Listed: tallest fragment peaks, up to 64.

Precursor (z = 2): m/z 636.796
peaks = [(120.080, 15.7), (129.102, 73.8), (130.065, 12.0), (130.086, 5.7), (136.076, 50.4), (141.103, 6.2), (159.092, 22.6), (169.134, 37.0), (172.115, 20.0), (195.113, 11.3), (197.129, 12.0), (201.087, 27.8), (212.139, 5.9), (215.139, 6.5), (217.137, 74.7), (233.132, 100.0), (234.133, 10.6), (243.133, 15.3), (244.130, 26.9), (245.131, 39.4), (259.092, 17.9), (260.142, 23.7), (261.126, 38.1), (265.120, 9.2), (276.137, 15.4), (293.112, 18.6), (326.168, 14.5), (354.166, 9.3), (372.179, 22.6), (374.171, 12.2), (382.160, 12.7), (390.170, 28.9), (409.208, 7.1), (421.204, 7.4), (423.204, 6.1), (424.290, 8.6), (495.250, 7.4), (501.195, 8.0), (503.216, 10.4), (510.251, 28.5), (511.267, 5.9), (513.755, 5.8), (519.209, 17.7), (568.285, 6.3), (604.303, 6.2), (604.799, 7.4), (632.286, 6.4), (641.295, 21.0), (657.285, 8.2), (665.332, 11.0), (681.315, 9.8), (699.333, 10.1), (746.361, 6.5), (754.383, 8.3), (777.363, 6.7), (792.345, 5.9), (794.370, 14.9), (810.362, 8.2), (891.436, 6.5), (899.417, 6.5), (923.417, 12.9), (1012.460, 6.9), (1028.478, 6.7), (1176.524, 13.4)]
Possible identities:
1. M(ox)LEEIMKYEA - 0.99
Modifications: oxidation on M1 | Molecular formula: C55H89N11O19S2 | Intensity explained: 42% | Backbone bonds with an ion: 6 of 9 | Protein match: Fibrinogen gamma chain (FGG, P02679) | Protein's organism: Homo sapiens
Annotation:
233.132 → a(2)
136.076 → immonium Y
261.126 → b(2)
390.170 → b(3)
510.251 → y(4)
201.087 → y(2)-H2O
641.295 → y(5)
519.209 → b(4)
326.168 → b(3)-CH4SO
382.160 → y(3)
374.171 → int(EIM)
197.129 → b(2)-CH4SO
234.133 → a(2) 13C
503.216 → int(EEIM)
699.333 → b(6)-CH4SO
754.383 → y(6)
501.195 → b(4)-H2O
604.799 → prec-CH4SO(2+)
421.204 → int(KYE)
1012.460 → y(8)
891.436 → b(7)
632.286 → b(5)
604.303 → a(5)
423.204 → int(MKY)

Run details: Taxonomy: Homo sapiens. The sample: material: L-PRF conditioned medium; extract: conditioned medium, 3 kDa ultrafiltration. Digested with trypsin. Fragmentation by HCD; spectra measured on LTQ Orbitrap Elite.